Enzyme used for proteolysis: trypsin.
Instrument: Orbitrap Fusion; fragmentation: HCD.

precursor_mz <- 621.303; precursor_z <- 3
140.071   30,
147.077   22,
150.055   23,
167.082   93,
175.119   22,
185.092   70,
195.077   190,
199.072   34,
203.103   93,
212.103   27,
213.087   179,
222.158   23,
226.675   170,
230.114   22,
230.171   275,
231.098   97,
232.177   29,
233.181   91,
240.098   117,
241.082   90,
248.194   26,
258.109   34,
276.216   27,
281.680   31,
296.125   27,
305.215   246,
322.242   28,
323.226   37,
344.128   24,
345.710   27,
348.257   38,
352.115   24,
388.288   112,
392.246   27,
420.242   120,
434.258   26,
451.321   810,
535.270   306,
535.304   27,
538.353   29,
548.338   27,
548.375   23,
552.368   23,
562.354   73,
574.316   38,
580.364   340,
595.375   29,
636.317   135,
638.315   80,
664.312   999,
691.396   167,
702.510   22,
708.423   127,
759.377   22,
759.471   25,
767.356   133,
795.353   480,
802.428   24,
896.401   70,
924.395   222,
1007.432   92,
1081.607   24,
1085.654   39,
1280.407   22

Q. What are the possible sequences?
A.
- (+304.21)-DDEMETEQEK(+304.21) 99%

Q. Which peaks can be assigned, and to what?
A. internal-ET-CO at 203.10, internal-ET-H2O at 213.09, internal-EQ-CO at 230.11, internal-ET at 231.10, internal-EQ-H2O at 240.10, internal-EQ at 258.11, y2-H2O++ at 281.68, intact tag at 305.22, y3-H2O++ at 345.71, a1 at 392.25, b1 at 420.24, y1 at 451.32, b2 at 535.27, y2-H2O at 562.35, y2 at 580.36, a3 at 636.32, b3 at 664.31, y3-NH3 at 691.40, y3 at 708.42, a4 at 767.36, b4 at 795.35, a5 at 896.40, b5 at 924.40, b6-H2O at 1007.43

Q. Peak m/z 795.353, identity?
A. m/z 795.353 is due to b4, that is, the first 4 residues (DDEM), charge 1+.